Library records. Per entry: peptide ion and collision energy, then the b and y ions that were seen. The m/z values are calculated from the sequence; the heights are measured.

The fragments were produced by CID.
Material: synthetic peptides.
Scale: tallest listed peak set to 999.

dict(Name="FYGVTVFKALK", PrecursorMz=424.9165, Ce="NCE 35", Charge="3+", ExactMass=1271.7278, ms2=[
    (130.602, 10, "y2++"),
    (147.113, 30, "y1"),
    (260.197, 40, "y2"),
    (303.702, 40, "y5++"),
    (311.139, 130, "b2"),
    (353.237, 10, "y6++"),
    (368.160, 40, "b3"),
    (403.760, 100, "y7++"),
    (453.295, 20, "y8++"),
    (459.329, 70, "y4"),
    (471.758, 50, "b8++"),
    (481.805, 999, "y9++"),
    (507.276, 20, "b9++"),
    (563.818, 200, "b10++"),
    (568.277, 10, "b5"),
    (606.397, 200, "y5")
])

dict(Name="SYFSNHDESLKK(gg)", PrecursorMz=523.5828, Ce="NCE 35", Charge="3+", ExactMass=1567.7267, ms2=[
    (251.103, 80, "b2"),
    (398.171, 10, "b3"),
    (485.751, 50, "y7++"),
    (542.773, 20, "y8++"),
    (586.289, 140, "y9++"),
    (589.367, 10, "y4"),
    (659.823, 999, "y10++"),
    (741.355, 10, "y11++")
])

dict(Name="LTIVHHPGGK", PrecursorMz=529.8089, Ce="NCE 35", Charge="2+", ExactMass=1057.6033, ms2=[
    (204.134, 30, "y2"),
    (215.139, 120, "b2"),
    (261.156, 60, "y3"),
    (282.679, 20, "b5++"),
    (316.667, 200, "y6++"),
    (328.223, 90, "b3"),
    (358.208, 859, "y4"),
    (366.201, 160, "y7++"),
    (399.735, 130, "b7++"),
    (422.743, 829, "y8++"),
    (427.292, 90, "b4"),
    (428.245, 30, "b8++"),
    (456.756, 50, "b9++"),
    (473.267, 470, "y9++"),
    (495.267, 490, "y5"),
    (564.350, 270, "b5"),
    (632.326, 999, "y6"),
    (701.409, 579, "b6"),
    (731.395, 669, "y7"),
    (798.462, 20, "b7"),
    (844.479, 340, "y8"),
    (855.484, 50, "b8"),
    (912.505, 30, "b9"),
    (945.526, 30, "y9")
])

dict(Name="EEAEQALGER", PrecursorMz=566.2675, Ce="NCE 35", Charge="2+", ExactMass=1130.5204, ms2=[
    (175.119, 60, "y1"),
    (259.092, 50, "b2"),
    (304.162, 70, "y2"),
    (330.130, 30, "b3"),
    (361.183, 999, "y3"),
    (401.706, 50, "y7++"),
    (437.225, 100, "y8++"),
    (459.172, 30, "b4"),
    (474.267, 340, "y4"),
    (501.746, 20, "y9++"),
    (545.304, 390, "y5"),
    (587.231, 20, "b5"),
    (658.268, 30, "b6"),
    (673.363, 300, "y6"),
    (771.352, 120, "b7"),
    (802.405, 80, "y7"),
    (828.373, 10, "b8"),
    (873.442, 150, "y8"),
    (957.416, 30, "b9")
])

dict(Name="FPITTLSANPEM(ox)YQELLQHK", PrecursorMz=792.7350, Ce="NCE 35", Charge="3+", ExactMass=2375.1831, ms2=[
    (245.128, 40, "b2"),
    (284.172, 40, "y2"),
    (358.213, 80, "b3"),
    (412.230, 80, "y3"),
    (448.253, 10, "y7++"),
    (459.260, 50, "b4"),
    (525.314, 110, "y4"),
    (529.785, 70, "y8++"),
    (560.308, 50, "b5"),
    (603.303, 40, "y9++"),
    (638.398, 120, "y5"),
    (667.824, 50, "y10++"),
    (673.392, 180, "b6"),
    (716.350, 370, "y11++"),
    (760.424, 190, "b7"),
    (767.441, 170, "y6"),
    (773.372, 380, "y12++"),
    (808.891, 230, "y13++"),
    (831.461, 60, "b8"),
    (852.406, 629, "y14++"),
    (895.500, 70, "y7"),
    (908.949, 290, "y15++"),
    (945.504, 160, "b9"),
    (959.472, 460, "y16++"),
    (1009.996, 999, "y17++"),
    (1042.557, 40, "b10"),
    (1058.563, 150, "y8"),
    (1066.538, 529, "y18++"),
    (1115.546, 100, "b19++"),
    (1171.599, 50, "b11"),
    (1205.598, 50, "y9"),
    (1318.635, 40, "b12"),
    (1334.641, 10, "y10"),
    (1431.694, 70, "y11")
])

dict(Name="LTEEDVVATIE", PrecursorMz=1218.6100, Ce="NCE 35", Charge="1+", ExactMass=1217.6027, ms2=[
    (687.320, 97, "b6"),
    (786.388, 226, "b7"),
    (857.425, 290, "b8"),
    (958.473, 612, "b9"),
    (1071.557, 999, "b10")
])

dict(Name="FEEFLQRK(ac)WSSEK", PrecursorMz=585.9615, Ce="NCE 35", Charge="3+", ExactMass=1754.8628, ms2=[
    (277.118, 110, "b2"),
    (406.161, 30, "b3"),
    (450.219, 20, "y4"),
    (481.756, 70, "y7++"),
    (545.786, 60, "y8++"),
    (553.229, 40, "b4"),
    (560.793, 20, "b8++"),
    (602.328, 80, "y9++"),
    (636.299, 20, "y5"),
    (653.833, 10, "b9++"),
    (666.313, 10, "b5"),
    (675.862, 200, "y10++"),
    (740.383, 999, "y11++"),
    (804.904, 160, "y12++"),
    (806.404, 20, "y6")
])

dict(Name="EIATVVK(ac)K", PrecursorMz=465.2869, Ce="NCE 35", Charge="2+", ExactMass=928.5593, ms2=[
    (147.113, 100, "y1"),
    (243.134, 110, "b2"),
    (308.705, 30, "y5++"),
    (314.171, 40, "b3"),
    (317.218, 240, "y2"),
    (344.224, 210, "y6++"),
    (400.766, 80, "y7++"),
    (415.219, 40, "b4"),
    (416.287, 839, "y3"),
    (514.287, 30, "b5"),
    (515.355, 999, "y4"),
    (613.356, 20, "b6"),
    (616.403, 330, "y5"),
    (687.440, 370, "y6"),
    (783.461, 40, "b7")
])

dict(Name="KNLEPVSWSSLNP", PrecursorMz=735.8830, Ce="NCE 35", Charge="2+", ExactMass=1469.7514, ms2=[
    (230.114, 40, "y2"),
    (243.145, 20, "b2"),
    (343.198, 10, "y3"),
    (356.229, 20, "b3"),
    (384.716, 10, "b7++"),
    (430.230, 20, "y4"),
    (485.272, 320, "b4"),
    (517.262, 60, "y5"),
    (521.272, 20, "b9++"),
    (564.788, 40, "b10++"),
    (582.325, 60, "b5"),
    (621.330, 170, "b11++"),
    (678.351, 999, "b12++"),
    (681.393, 230, "b6"),
    (703.341, 200, "y6"),
    (768.425, 100, "b7"),
    (790.373, 70, "y7"),
    (889.441, 20, "y8"),
    (954.504, 200, "b8"),
    (986.494, 360, "y9"),
    (1041.536, 70, "b9"),
    (1115.537, 20, "y10"),
    (1128.568, 50, "b10"),
    (1228.621, 20, "y11"),
    (1241.652, 240, "b11"),
    (1355.695, 170, "b12")
])

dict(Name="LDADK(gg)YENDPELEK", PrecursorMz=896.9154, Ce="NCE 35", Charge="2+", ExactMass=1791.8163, ms2=[
    (276.155, 30, "y2"),
    (300.155, 10, "b3"),
    (389.239, 100, "y3"),
    (415.182, 40, "b4"),
    (487.227, 10, "y8++"),
    (518.282, 30, "y4"),
    (568.759, 10, "y9++"),
    (615.335, 999, "y5"),
    (657.320, 180, "b5"),
    (689.828, 210, "y10++"),
    (730.362, 120, "y6"),
    (747.341, 120, "y11++"),
    (782.860, 430, "y12++"),
    (820.384, 220, "b6"),
    (823.863, 50, "b13++"),
    (840.373, 330, "y13++"),
    (844.405, 280, "y7"),
    (949.426, 110, "b7"),
    (973.447, 300, "y8"),
    (1063.469, 70, "b8"),
    (1136.511, 450, "y9"),
    (1178.496, 509, "b9"),
    (1378.649, 80, "y10"),
    (1404.591, 50, "b11"),
    (1493.675, 10, "y11"),
    (1517.675, 80, "b12"),
    (1646.718, 60, "b13")
])

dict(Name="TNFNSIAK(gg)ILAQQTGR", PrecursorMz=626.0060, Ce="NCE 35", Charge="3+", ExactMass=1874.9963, ms2=[
    (216.098, 120, "b2"),
    (232.140, 70, "y2"),
    (295.156, 30, "y5++"),
    (330.675, 50, "y6++"),
    (333.188, 180, "y3"),
    (363.166, 50, "b3"),
    (387.217, 70, "y7++"),
    (443.759, 60, "y8++"),
    (461.247, 240, "y4"),
    (477.209, 50, "b4"),
    (495.754, 30, "b8++"),
    (552.296, 210, "b9++"),
    (564.241, 50, "b5"),
    (564.828, 130, "y9++"),
    (589.305, 549, "y5"),
    (600.346, 450, "y10++"),
    (608.838, 200, "b10++"),
    (644.356, 120, "b11++"),
    (656.888, 110, "y11++"),
    (660.342, 999, "y6"),
    (677.325, 130, "b6"),
    (700.404, 110, "y12++"),
    (708.386, 140, "b12++"),
    (748.362, 110, "b7"),
    (757.426, 360, "y13++"),
    (772.415, 80, "b13++"),
    (773.426, 390, "y7"),
    (822.939, 240, "b14++"),
    (830.960, 799, "y14++"),
    (851.450, 30, "b15++"),
    (886.510, 50, "y8"),
    (887.982, 40, "y15++"),
    (990.500, 70, "b8"),
    (1103.584, 80, "b9"),
    (1216.668, 30, "b10"),
    (1287.706, 10, "b11")
])

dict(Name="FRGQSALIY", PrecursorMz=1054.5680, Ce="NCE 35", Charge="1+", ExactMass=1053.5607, ms2=[
    (304.177, 40, "b2"),
    (361.198, 40, "b3"),
    (408.249, 10, "y3"),
    (489.257, 40, "b4"),
    (576.289, 40, "b5"),
    (647.326, 80, "b6"),
    (694.377, 10, "y6"),
    (751.398, 20, "y7"),
    (760.410, 380, "b7"),
    (873.494, 999, "b8"),
    (907.500, 50, "y8")
])